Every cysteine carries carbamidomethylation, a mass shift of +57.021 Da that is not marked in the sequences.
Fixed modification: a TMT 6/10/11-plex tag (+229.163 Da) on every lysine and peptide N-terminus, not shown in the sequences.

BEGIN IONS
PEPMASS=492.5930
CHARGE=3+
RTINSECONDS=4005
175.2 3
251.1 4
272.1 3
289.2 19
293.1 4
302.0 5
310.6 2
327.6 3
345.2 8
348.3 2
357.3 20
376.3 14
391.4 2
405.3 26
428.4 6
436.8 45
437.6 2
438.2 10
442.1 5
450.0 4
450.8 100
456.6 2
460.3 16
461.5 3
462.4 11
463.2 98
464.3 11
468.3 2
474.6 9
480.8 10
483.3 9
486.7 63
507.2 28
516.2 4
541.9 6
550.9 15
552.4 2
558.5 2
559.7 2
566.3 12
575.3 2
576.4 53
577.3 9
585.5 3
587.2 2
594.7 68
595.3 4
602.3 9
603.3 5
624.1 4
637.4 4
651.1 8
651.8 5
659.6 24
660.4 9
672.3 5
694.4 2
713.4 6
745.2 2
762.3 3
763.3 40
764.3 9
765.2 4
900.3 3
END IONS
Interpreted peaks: 376.3 [y1]; 463.2 [y2]; 576.4 [y3]; 713.4 [y4]; 357.3 [y4++]; 480.8 [y6++]; 566.3 [y8++]; 345.2 [b1]; 516.2 [b3]; 763.3 [b5]; 900.3 [b6]; 450.8 [b6++]; 507.2 [b7++]; 550.9 [b8++]; 745.2 [b5-H2O]; 486.7 [precursor-H2O+++]; 464.3 [y2 isotope]; 577.3 [y3 isotope]; 764.3 [b5 isotope]
Leading candidate: DGNSCHLSK
Estimated confidence: confident, 99%
PTMs: only the fixed ones
Calculated monoisotopic mass: 1474.7604 Da
Precursor error: -2.2 ppm
Backbone bonds with an ion: 6 of 8
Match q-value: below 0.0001
Stretches of unproven order: G2-N3, S4-C5

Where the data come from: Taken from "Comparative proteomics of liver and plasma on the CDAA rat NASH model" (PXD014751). Origin (species): Rattus norvegicus. Sample details: strain: Han Wistar (RjHan:WI); time: 12 weeks on diet; diet: CDAA and CSAA animals mixed in one TMT plex. Proteins were subjected to digestion with trypsin. Fragmentation: CID; instrument: Orbitrap Fusion Lumos. Low-resolution MS/MS; allow 0.5 m/z on fragment masses.